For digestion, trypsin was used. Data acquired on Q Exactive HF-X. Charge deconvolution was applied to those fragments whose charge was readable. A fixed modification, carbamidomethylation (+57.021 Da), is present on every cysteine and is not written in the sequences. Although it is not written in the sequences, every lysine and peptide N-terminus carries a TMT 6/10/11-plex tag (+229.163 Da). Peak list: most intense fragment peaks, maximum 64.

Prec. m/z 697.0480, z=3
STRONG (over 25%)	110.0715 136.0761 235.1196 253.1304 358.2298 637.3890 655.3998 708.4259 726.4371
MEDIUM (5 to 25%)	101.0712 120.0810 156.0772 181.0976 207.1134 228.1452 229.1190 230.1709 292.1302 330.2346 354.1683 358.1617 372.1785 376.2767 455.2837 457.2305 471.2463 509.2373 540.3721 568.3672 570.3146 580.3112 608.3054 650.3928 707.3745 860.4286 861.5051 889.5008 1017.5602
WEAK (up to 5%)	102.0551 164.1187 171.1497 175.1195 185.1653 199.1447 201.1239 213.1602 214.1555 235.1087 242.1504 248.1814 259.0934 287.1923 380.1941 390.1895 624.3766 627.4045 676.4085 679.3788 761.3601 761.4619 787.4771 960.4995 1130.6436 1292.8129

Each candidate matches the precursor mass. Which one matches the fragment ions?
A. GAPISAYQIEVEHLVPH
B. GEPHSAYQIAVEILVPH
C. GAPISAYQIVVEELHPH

Answer: C

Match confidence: 99%
Peak assignments: immonium Q (101.0712); immonium E (102.0551); immonium H (110.0715); immonium Y (136.0761); y1 (156.0772); int(VV-CO) (171.1497); int(IV-CO) (185.1653); int(VV) (199.1447); int(IS) (201.1239); int(AY-CO) (207.1134); int(IV) (213.1602); int(QI-CO) (214.1555); int(VE) (229.1190); whole tag (230.1709); int(AY) (235.1087); y2-H2O (235.1196); int(QI) (242.1504); y2 (253.1304); int(EE) (259.0934); b1 (287.1923); int(YQ) (292.1302); a2 (330.2346); int(VEE) (358.1617); b2 (358.2298); y6-H2O(2+) (372.1785); int(ELH) (380.1941); y3 (390.1895); b3 (455.2837); int(VVEE) (457.2305); y8-H2O(2+) (471.2463); int(EELH) (509.2373); a4 (540.3721); b4 (568.3672); a5 (627.4045); b5-H2O (637.3890); b5 (655.3998); b6-H2O (708.4259); b6 (726.4371); y6 (761.3601); y7 (860.4286); a7 (861.5051); b7 (889.5008); b8 (1017.5602); b9 (1130.6436)